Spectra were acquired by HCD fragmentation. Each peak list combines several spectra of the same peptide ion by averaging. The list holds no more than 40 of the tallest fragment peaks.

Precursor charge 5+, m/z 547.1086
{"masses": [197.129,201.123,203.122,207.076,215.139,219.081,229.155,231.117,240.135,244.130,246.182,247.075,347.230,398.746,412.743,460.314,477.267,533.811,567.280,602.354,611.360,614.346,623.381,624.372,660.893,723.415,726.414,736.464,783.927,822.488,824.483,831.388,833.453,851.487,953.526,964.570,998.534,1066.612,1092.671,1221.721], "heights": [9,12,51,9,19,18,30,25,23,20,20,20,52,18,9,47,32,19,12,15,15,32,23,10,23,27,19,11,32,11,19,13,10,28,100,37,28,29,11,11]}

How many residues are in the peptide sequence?
A total of 23 residues.

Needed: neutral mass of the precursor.
With 1.00728 as the proton mass, (m/z − 1.00728) × 5 = 2730.507 Da.

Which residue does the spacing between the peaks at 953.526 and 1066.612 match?
For a gap of 113.086, the match is leucine or isoleucine (L/I), with residue mass 113.084.

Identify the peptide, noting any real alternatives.
MVVRQPLELVDMVEKLDLYITVK (99%)

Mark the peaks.
internal IT-H2O: 197.129
internal TV: 201.123
a2: 203.122
internal IT: 215.139
internal DM-CO: 219.081
y2-NH3: 229.155
b2: 231.117
y2: 246.182
internal DM: 247.075
y3: 347.230
b7++: 412.743
y4: 460.314
b8++: 477.267
b9++: 533.811
y10-H2O++: 602.354
y10++: 611.360
b5: 614.346
y5: 623.381
y11++: 660.893
y12++: 726.414
y6: 736.464
y13++: 783.927
b7: 824.483
y7: 851.487
b8: 953.526
y8: 964.570
b17++: 998.534
b9: 1066.612
y9: 1092.671
y10: 1221.721

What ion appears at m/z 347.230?
The peak at m/z 347.230 is y3: the last 3 residues (TVK), charge 1+.

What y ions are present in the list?
y2, y3, y4, y5, y6, y7, y8, y9, y10, y11, y12 and y13.

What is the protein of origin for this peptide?
Small ribosomal subunit protein uS9 (rpsI, P0A7X3), residues 46 to 68.

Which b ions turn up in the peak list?
b2, b5, b7, b8, b9 and b17.